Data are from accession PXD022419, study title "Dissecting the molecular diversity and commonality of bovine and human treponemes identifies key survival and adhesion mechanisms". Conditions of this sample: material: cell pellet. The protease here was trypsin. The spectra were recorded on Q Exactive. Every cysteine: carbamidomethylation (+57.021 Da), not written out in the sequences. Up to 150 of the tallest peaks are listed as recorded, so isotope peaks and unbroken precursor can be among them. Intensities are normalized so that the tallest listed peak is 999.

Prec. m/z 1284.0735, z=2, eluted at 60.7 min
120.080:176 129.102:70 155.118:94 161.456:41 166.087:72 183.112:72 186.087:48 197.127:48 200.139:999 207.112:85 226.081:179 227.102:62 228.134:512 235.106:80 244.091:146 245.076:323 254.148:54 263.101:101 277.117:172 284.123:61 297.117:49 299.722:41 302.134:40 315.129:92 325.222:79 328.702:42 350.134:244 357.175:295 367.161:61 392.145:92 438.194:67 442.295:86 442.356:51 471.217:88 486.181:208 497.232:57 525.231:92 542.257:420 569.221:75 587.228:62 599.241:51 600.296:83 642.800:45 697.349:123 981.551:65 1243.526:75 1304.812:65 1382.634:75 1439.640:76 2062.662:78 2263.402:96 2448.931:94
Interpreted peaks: 166.087 [y1 +F] | 1243.526 [y10] | 1439.640 [y12 +PV] | 228.134 [b2 +NI] | 357.175 [b3 +E] | 471.217 [b4 +N] | 542.257 [b5 +A] | 277.117 [y2-H2O] | 392.145 [y3-H2O] | 525.231 [b5-NH3] | 200.139 [a2] | 186.087 [internal-NA] | 197.127 [internal-PV] | 207.112 [internal-SF-CO] | 226.081 [internal-EN-H2O] | 227.102 [internal-PE] | 235.106 [internal-SF] | 244.091 [internal-EN] | 245.076 [internal-ED] | 263.101 [internal-FD] | 284.123 [internal-PEG] | 297.117 [internal-ENA-H2O] | 302.134 [internal-DVS] | 315.129 [internal-ENA] | 325.222 [internal-PVK] | 350.134 [internal-SFD] | 486.181 [internal-PEGSD] | 587.228 [internal-PEGSDT] | 697.349 [internal-PVKQED] | 120.080 [immonium F]
Interpretation: NIENAPEGSDTPVKQEDVSFDEF
Certainty: 0.90
Molecular formula: C110H163N27O44
Theoretical neutral mass: 2566.1347 Da
Share of listed intensity explained: 78%
Bonds covered: 7 of 22
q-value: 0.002
Precursor neutral mass: 2566.132 Da